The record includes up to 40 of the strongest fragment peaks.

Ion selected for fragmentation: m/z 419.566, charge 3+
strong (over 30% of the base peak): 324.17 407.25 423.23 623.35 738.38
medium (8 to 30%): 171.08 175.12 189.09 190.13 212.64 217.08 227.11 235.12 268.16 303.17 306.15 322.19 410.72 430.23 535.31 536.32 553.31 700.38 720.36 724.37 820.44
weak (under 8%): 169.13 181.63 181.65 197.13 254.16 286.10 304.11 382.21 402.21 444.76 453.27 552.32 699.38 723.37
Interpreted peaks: 227.11 y2, 268.16 b4^2+, 306.15 y3-18, 324.17 y3, 382.21 b6^2+, 402.21 b7-17^2+, 407.25 b3, 410.72 b7^2+, 535.31 b4, 820.44 b7
Top hit: RLHQLDGIPHA
Confidence in the match: 99%
Not ruled out: none in contention
Modifications: none
Formula: C55H89N19O15
Calculated mass: 1255.6786 Da
Matched intensity: 25%
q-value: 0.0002
From protein: Uncharacterized protein YBR126W-A (YBR126W-A, Q8TGU7)
Residues: 58-68
Species: Saccharomyces cerevisiae
Order not shown by the fragments: R1-H3, L5-D6, H10-A11

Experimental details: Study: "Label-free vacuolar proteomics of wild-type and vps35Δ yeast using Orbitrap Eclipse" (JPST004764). In terms of species, the sample is from Saccharomyces cerevisiae. Sample details: strain: BY4741; material: isolated vacuoles; genotype: wild type; time: stationary phase. Digest: trypsin. The instrument was Orbitrap Eclipse, and the fragmentation method was HCD.